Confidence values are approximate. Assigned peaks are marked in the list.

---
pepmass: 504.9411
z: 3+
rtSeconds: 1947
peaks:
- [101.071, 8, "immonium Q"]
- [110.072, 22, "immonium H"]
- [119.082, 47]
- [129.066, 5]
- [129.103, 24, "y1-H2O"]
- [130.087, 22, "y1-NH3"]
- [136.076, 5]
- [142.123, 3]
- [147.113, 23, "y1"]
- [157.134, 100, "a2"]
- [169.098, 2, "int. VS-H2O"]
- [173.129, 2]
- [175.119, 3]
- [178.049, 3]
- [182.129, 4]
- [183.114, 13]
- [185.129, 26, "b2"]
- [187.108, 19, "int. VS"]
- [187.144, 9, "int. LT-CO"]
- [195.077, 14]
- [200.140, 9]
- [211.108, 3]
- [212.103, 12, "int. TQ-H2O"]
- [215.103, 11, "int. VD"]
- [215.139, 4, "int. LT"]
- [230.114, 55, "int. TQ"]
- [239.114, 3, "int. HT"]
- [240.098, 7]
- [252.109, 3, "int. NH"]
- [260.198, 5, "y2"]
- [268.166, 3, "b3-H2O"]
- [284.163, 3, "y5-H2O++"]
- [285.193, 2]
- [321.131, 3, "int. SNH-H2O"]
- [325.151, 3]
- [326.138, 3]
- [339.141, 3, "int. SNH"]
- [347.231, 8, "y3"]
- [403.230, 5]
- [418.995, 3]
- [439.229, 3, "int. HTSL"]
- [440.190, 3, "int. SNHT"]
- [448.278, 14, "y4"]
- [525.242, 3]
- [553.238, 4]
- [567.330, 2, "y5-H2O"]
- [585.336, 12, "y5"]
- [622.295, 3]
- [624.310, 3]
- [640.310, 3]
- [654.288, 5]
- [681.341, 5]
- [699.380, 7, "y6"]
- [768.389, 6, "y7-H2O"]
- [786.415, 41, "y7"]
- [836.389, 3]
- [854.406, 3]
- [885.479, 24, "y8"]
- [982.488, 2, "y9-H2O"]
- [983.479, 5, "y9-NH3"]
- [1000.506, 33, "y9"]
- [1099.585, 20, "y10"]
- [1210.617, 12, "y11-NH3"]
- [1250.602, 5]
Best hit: ALTQVDVSNHTSLK (99%)
Mods: none
Elemental formula: C64H109N19O23
Calculated monoisotopic mass: 1511.7944 Da
Matched intensity: 76%
Bonds covered: 11 of 13
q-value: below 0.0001
Protein: Small ribosomal subunit protein uS9 (rpsI, A0A0B7GPX1)
Location: 85-98
Neutral mass: 1511.801 Da
Order not fixed by the main ion series: A1-L2, T3-Q4

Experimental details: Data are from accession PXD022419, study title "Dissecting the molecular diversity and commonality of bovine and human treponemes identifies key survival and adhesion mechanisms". Sample conditions: material: cell pellet. The proteins were cleaved with trypsin. Which instrument? Q Exactive.